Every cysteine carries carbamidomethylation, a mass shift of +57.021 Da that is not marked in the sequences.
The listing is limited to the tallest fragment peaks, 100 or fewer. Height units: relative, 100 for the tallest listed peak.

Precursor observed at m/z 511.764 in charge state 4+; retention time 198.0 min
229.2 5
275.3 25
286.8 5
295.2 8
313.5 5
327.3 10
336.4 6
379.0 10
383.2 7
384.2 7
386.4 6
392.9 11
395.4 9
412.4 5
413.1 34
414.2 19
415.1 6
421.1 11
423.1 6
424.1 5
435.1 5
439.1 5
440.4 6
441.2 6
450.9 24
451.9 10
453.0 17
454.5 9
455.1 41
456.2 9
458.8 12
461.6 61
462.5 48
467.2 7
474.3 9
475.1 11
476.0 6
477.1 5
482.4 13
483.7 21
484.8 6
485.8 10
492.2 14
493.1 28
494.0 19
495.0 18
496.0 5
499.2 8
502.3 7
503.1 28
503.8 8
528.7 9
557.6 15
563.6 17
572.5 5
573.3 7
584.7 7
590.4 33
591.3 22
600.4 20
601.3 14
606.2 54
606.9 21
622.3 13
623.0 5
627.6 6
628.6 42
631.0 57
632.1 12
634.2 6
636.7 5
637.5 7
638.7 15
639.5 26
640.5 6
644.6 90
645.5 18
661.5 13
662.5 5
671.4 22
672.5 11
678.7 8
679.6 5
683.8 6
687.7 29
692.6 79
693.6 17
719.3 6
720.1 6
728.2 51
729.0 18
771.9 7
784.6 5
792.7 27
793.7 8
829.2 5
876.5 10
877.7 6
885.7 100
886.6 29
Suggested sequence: unassigned
Precursor neutral mass: 2043.027 Da

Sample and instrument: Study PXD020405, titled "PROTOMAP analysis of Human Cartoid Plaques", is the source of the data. Taxonomy: Homo sapiens. The sample: material: carotid atherosclerotic plaque tissue; clinical group: carotid atherosclerosis; method: SDS-PAGE in-gel tryptic digest, label-free LC-MS/MS; fraction: gel band 15. The peptides come from proteins digested with trypsin. Peptide fragmentation: CID. Fragments were measured at unit resolution, so match them within 0.5 m/z.